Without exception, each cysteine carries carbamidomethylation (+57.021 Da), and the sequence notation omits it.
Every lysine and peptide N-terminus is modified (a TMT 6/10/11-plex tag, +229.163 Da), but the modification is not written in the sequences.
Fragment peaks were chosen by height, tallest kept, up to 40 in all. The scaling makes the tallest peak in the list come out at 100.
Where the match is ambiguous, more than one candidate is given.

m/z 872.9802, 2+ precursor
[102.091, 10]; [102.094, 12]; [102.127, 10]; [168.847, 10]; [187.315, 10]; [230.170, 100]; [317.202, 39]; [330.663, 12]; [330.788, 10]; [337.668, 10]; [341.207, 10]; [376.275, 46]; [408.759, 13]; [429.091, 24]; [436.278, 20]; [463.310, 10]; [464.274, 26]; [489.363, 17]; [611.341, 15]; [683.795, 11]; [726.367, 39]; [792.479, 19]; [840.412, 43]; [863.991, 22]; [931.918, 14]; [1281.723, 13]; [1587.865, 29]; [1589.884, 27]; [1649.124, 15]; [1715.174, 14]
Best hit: SFFDNISSELK [high, 99%]
Mods: only the fixed ones | Theoretical neutral mass: 1743.9449 Da | Share of listed intensity explained: 59% | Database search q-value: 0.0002 | Protein's organism: Rattus norvegicus | Measured neutral mass: 1743.946 Da | Residues whose order the peaks leave open: S7-E9
Peak labels: 230.17 is cleaved tag, 376.28 is y1, 840.41 is b5, 726.37 is b4, 317.20 is b1, 464.27 is b2, 863.99 is precursor-H2O++, 436.28 is a2, 792.48 is y5, 489.36 is y2, 611.34 is b3

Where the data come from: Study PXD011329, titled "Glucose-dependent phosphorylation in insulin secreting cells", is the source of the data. The sample comes from Rattus norvegicus. The sample: strain: INS-1E; material: cell lysate; medium: Krebs-Ringer bicarbonate HEPES buffer; multiplexed conditions: high glucose 16.7 mM and low glucose 2.5 mM at 5, 30 and 60 min. Protease used: trypsin. Measured on LTQ Orbitrap Elite.